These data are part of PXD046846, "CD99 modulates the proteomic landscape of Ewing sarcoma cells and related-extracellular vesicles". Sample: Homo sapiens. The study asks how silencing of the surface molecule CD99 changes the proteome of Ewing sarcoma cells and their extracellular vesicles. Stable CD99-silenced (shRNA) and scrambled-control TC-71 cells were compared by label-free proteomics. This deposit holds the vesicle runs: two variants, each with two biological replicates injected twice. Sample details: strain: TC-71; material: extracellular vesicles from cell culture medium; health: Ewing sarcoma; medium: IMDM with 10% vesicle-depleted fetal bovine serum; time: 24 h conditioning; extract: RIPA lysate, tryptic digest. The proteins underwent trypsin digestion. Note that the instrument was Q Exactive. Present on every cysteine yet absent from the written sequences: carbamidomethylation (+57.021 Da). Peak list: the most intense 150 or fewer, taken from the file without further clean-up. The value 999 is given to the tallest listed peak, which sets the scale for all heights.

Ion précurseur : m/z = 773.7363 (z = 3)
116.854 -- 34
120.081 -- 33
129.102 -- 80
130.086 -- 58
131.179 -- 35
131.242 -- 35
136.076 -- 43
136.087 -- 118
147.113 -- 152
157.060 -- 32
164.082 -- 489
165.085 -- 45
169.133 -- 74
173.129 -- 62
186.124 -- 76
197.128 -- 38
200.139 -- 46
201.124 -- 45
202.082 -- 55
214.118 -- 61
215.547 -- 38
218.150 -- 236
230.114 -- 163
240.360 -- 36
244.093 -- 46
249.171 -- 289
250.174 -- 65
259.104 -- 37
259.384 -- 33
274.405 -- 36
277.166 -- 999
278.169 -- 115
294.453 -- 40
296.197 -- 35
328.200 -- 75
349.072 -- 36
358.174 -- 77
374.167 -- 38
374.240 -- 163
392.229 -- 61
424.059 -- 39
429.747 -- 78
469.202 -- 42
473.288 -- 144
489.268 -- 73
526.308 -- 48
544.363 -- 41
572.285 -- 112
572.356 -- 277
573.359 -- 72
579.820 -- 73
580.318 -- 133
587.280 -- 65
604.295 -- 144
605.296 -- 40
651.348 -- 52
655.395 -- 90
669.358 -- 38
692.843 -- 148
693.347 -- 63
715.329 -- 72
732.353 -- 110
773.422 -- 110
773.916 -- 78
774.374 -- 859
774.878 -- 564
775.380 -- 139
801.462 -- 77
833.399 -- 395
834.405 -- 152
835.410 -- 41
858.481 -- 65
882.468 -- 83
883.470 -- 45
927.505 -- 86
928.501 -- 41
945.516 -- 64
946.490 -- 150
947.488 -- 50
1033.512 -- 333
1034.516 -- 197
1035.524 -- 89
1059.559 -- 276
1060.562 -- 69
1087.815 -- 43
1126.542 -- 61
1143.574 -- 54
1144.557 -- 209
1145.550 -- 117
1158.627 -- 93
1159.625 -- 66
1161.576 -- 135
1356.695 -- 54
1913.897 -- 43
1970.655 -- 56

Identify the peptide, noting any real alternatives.
[Delta:H(2)C(2)]-HIPVVTQGSNVQSLTQDDGVAK
Confidence: 0.85
Alternative assignments: none found

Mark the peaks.
ion	m/z
y1-H2O	129.102
y1-NH3	130.086
a1	136.087
y1	147.113
b1	164.082
b1 M+1	165.085
int(PV-CO)	169.133
int(NV-CO)	186.124
int(PV)	197.128
y2-H2O	200.139
y2-NH3	201.124
int(SN)	202.082
int(NV)	214.118
y2	218.150
int(TQ)	230.114
int(QD)	244.093
a2	249.171
a2 M+1	250.174
int(GSN)	259.104
b2	277.166
b2 M+1	278.169
int(PVV)	296.197
b6-H2O++	328.200
int(GSNV)	358.174
int(TQGS)	374.167
y4	374.240
b7-H2O++	392.229
b8++	429.747
b4	473.288
y5	489.268
a5	544.363
y11-H2O++	572.285
b5	572.356
b5 M+1	573.359
b11++	579.820
y6	604.295
y6 M+1	605.296
b6-H2O	655.395
y7-NH3	715.329
y7	732.353
b7	801.462
y8	833.399
y8 M+1	834.405
y8 M+2	835.410
b8	858.481
b9-H2O	927.505
b9-H2O M+1	928.501
b9	945.516
y9	946.490
y9 M+1	947.488
y10	1033.512
y10 M+1	1034.516
y10 M+2	1035.524
b10	1059.559
b10 M+1	1060.562
y11-H2O	1143.574
y11-NH3	1144.557
y11-NH3 M+1	1145.550
b11	1158.627
b11 M+1	1159.625
y11	1161.576
b13-NH3	1356.695